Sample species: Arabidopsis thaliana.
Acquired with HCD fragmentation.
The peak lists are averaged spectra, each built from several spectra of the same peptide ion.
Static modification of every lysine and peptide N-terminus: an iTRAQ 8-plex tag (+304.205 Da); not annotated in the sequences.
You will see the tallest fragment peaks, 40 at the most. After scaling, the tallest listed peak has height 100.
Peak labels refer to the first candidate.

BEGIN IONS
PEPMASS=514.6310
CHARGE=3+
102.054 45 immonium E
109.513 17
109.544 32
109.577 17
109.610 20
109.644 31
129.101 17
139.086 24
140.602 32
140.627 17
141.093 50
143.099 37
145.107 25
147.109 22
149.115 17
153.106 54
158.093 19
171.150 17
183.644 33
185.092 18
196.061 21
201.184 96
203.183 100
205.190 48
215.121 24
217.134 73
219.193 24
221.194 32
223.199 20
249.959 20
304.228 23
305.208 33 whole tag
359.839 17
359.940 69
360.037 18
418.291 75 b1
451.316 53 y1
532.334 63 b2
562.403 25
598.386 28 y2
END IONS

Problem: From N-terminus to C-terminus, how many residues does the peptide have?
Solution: Number of residues: 8.

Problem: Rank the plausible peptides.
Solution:
* INAEDPFK (prob. 0.99)